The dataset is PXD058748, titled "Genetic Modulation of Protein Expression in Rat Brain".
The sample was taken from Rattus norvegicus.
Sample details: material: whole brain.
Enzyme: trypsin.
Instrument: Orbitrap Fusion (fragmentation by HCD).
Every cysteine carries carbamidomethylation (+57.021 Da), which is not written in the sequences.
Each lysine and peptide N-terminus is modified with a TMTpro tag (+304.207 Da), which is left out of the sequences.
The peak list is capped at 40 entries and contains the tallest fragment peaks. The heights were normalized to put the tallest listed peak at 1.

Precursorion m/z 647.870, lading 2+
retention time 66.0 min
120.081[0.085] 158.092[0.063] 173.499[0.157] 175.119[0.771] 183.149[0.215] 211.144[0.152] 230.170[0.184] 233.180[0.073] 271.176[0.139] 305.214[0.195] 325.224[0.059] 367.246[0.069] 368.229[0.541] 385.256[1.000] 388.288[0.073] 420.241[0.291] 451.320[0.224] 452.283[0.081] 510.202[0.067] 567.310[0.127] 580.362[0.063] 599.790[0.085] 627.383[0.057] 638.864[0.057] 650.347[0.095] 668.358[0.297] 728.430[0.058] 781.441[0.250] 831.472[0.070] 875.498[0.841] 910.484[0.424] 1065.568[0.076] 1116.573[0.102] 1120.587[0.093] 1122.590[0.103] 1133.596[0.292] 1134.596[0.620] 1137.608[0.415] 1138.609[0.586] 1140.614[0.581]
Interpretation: DFTLEPLR
Assignment confidence: almost certain, 99%
PTMs: only the fixed ones | Backbone bonds with an ion: 6 of 7 | Neutral mass: 1293.725 Da | Stretches of unproven order: P6-L7
Marked peaks: imm F (120.081) | y1-NH3 (158.092) | y1 (175.119) | int(PL-CO) (183.149) | int(PL) (211.144) | y2-NH3 (271.176) | whole tag (305.214) | y3-H2O (367.246) | y3-NH3 (368.229) | y3 (385.256) | b1 (420.241) | b2 (567.310) | y5 (627.383) | precursor-H2O(2+) (638.864) | b3-H2O (650.347) | b3 (668.358) | y6 (728.430) | b4 (781.441) | y7 (875.498) | b5 (910.484)